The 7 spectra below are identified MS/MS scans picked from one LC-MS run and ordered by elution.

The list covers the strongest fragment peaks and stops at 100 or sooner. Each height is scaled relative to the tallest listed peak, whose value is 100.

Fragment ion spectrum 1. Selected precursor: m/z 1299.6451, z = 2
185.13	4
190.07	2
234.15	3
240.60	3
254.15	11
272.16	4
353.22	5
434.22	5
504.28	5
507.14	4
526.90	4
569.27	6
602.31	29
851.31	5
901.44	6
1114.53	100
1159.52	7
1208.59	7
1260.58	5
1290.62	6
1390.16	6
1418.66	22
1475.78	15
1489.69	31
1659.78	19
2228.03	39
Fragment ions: {"234.15": "y2", "434.22": "y4", "602.31": "y6", "901.44": "y11", "1159.52": "y15", "1260.58": "y16", "1418.66": "y18", "1489.69": "y19", "1659.78": "y21", "2228.03": "y29", "1114.53": "y29^2", "185.13": "b2", "272.16": "b3", "254.15": "b3-18", "353.22": "b4-18", "1290.62": "p-18^2"}
Top candidate: LASVPSGGGGGVAVASATSGGGGGGGAPAAESK (fairly high, 90%)

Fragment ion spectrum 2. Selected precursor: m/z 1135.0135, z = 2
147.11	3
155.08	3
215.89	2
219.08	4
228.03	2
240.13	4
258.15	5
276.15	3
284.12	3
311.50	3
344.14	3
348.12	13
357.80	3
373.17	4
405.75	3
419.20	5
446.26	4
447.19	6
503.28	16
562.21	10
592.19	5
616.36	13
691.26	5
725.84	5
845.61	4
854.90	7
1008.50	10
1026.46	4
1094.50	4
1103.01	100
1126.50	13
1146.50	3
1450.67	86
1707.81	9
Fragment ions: {"147.11": "y1", "276.15": "y2", "446.26": "y4", "503.28": "y5", "616.36": "y6", "1008.50": "y9", "1450.67": "y13", "725.84": "y13^2", "1707.81": "y15", "219.08": "b2", "348.12": "b3", "447.19": "b4", "562.21": "b5", "691.26": "b6", "1146.50": "b10", "258.15": "y2-18", "155.08": "b2-64", "284.12": "b3-64", "419.20": "a4", "1103.01": "p-64^2", "1126.50": "p-17^2", "344.14": "internal EVD", "373.17": "internal DEK"}
Top candidate: AM(ox)EVDEKPTEDYNDIGGLEK (high, 99%)

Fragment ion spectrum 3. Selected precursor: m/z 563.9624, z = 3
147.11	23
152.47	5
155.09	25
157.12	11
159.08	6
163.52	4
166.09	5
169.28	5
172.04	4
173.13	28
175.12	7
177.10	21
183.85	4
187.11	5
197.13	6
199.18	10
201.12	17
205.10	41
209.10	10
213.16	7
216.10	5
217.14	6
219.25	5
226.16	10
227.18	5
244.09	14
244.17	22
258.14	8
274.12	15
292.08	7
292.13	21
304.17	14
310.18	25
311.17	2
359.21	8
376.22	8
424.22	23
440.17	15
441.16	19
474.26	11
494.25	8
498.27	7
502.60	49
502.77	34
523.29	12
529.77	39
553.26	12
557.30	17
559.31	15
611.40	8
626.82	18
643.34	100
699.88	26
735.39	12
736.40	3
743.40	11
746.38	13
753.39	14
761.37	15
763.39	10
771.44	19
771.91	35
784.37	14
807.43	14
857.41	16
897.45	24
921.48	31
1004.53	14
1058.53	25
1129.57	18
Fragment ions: {"147.11": "y1", "310.18": "y2", "424.22": "y3", "523.29": "y4", "807.43": "y7", "921.48": "y8", "1058.53": "y9", "529.77": "y9^2", "1129.57": "y10", "643.34": "y12^2", "699.88": "y13^2", "743.40": "y14^2", "771.91": "y15^2", "205.10": "b2", "292.13": "b3", "274.12": "b3-18", "763.39": "b15-18^2", "177.10": "a2", "173.13": "internal SI-28", "201.12": "internal SI", "209.10": "internal AH", "213.16": "internal LV", "258.14": "internal GSI"}
Top candidate: FGSIGVAHNGNLVNYK (high, 99%)

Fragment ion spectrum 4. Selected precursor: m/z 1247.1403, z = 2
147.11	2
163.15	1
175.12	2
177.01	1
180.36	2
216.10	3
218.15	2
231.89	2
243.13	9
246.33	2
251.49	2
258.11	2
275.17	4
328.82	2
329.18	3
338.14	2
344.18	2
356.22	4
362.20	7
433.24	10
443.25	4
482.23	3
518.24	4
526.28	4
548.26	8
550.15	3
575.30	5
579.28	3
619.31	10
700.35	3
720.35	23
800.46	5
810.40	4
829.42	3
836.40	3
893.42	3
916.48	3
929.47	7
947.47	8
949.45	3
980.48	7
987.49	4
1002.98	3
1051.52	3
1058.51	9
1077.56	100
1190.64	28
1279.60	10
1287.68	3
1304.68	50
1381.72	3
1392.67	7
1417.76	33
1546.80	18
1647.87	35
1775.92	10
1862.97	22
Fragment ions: {"147.11": "y1", "218.15": "y2", "275.17": "y3", "362.20": "y4", "433.24": "y5", "548.26": "y6", "619.31": "y7", "720.35": "y8", "1077.56": "y11", "1190.64": "y12", "1304.68": "y13", "1417.76": "y14", "1546.80": "y15", "1647.87": "y16", "1775.92": "y17", "243.13": "b2", "356.22": "b3", "443.25": "b4", "947.47": "b9", "700.35": "b7-18", "929.47": "b9-18", "1058.51": "b10-18", "216.10": "internal SQ", "258.11": "internal ADA", "344.18": "internal TEI"}
Top candidate: IELSSTSQTEINLPFITADASGAK (high, 99%)

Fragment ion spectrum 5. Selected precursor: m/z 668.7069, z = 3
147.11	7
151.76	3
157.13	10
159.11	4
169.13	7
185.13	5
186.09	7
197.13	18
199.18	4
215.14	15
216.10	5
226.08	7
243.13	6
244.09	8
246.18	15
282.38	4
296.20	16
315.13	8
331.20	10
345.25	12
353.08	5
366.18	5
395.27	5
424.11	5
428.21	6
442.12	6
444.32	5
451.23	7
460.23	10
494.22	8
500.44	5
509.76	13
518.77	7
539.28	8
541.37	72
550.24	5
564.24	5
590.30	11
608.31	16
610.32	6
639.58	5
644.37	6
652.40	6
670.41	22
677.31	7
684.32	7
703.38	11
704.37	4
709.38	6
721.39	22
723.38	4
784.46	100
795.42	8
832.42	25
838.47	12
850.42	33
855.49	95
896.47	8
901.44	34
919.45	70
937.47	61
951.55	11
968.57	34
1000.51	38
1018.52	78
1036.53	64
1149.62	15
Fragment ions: {"147.11": "y1", "246.18": "y2", "345.25": "y3", "444.32": "y4", "541.37": "y5", "670.41": "y6", "784.46": "y7", "855.49": "y8", "968.57": "y9", "243.13": "b2", "608.31": "b5", "721.39": "b6", "850.42": "b7", "937.47": "b8", "1036.53": "b9", "518.77": "b9^2", "1149.62": "b10", "652.40": "y6-18", "838.47": "y8-17", "951.55": "y9-17", "590.30": "b5-18", "703.38": "b6-18", "832.42": "b7-18", "919.45": "b8-18", "460.23": "b8-18^2", "1018.52": "b9-18", "509.76": "b9-18^2", "723.38": "b13-18^2", "215.14": "a2", "157.13": "internal LA-28", "169.13": "internal PV-28", "185.13": "internal LA", "186.09": "internal AN", "197.13": "internal PV", "216.10": "internal NE-28", "226.08": "internal NE-18", "244.09": "internal NE", "296.20": "internal PVV", "315.13": "internal ANE", "366.18": "internal LDH", "395.27": "internal PVVV"}
Top candidate: ELLDHLESVLANEPVVVK (high, 99%)

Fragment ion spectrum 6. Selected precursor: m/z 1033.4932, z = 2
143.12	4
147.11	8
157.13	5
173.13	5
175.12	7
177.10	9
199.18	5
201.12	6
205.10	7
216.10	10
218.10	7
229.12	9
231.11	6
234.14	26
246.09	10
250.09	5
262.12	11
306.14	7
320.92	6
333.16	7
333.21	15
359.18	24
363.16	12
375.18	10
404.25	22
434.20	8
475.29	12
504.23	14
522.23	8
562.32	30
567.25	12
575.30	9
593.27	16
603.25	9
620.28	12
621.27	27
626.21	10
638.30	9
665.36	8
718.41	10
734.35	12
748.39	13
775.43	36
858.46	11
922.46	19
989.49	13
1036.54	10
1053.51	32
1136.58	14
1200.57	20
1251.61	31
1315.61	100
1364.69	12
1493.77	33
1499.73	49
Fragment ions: {"147.11": "y1", "234.14": "y2", "333.21": "y3", "404.25": "y4", "475.29": "y5", "562.32": "y6", "718.41": "y8", "775.43": "y9", "922.46": "y10", "1053.51": "y11", "1200.57": "y12", "1315.61": "y13", "1499.73": "y15", "205.10": "b2", "306.14": "b3", "567.25": "b5", "638.30": "b6", "1136.58": "y12-64", "1251.61": "y13-64", "1364.69": "y14-64", "620.28": "b6-18", "621.27": "b6-17", "734.35": "b7-17", "177.10": "a2", "201.12": "internal ID-28", "216.10": "internal TN", "229.12": "internal ID", "262.12": "internal NF", "333.16": "internal NFA", "363.16": "internal FTN", "434.20": "internal TNFA"}
Top candidate: GFTNFAIDFMM(ox)GGVSAAVSK (fairly high, 95%)

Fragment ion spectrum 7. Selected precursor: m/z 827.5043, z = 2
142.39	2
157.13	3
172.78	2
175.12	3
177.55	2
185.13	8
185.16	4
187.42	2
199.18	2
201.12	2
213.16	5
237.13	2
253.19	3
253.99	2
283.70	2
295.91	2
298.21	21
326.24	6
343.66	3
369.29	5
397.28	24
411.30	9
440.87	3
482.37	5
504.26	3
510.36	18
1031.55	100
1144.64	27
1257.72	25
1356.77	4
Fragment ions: {"175.12": "y1", "1031.55": "y8", "1144.64": "y9", "1257.72": "y10", "185.13": "b2", "298.21": "b3", "397.28": "b4", "510.36": "b5", "157.13": "a2", "369.29": "a4", "482.37": "a5", "185.16": "internal LV-28", "213.16": "internal LV", "326.24": "internal LLV"}
Top candidate: ALLVLIPEELQFIR (fairly high, 90%)

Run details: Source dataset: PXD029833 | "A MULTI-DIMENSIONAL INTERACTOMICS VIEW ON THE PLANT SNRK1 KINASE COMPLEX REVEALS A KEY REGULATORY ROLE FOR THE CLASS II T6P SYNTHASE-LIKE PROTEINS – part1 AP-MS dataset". The sample is from Arabidopsis thaliana. The peptides come from proteins digested with trypsin.